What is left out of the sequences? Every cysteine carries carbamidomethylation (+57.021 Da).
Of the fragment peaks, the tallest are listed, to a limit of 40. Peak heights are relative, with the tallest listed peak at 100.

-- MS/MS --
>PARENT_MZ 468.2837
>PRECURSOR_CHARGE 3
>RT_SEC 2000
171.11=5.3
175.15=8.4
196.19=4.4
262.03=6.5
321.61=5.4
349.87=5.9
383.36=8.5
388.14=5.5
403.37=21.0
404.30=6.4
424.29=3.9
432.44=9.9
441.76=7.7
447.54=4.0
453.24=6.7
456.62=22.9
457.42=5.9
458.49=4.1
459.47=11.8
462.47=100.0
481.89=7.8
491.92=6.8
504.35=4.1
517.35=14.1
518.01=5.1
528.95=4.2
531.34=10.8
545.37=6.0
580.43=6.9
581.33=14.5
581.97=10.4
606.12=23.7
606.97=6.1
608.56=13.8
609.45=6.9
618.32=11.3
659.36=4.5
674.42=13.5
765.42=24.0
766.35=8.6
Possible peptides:
#1 QIKAGVFQKLDR (99%)
Modifications: none; Molecular formula: C63H107N19O17; Precursor mass error: +14.3 ppm; Share of listed intensity explained: 50%; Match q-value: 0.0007; Measured neutral mass: 1401.829 Da
Fragment assignments: y1+ = 175.15, y3+ = 403.37, y3+ M+1 = 404.30, b4-NH3+ = 424.29, y7++ = 453.24, p-H2O+++ = 462.47, y8++ = 481.89, y9++ = 517.35, y4+ = 531.34, b6-NH3+ = 580.43, y10++ = 581.33, b11-H2O++ = 606.12, y5+ = 659.36

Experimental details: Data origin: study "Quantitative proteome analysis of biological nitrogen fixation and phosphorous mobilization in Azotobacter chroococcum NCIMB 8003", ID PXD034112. The sample: organism: Azotobacter chroococcum; strain: NCIMB 8003; material: cells. The enzyme used for digestion was trypsin. Fragmentation: CID; instrument: Orbitrap Fusion. Expect fragment mass errors of up to 0.5 m/z.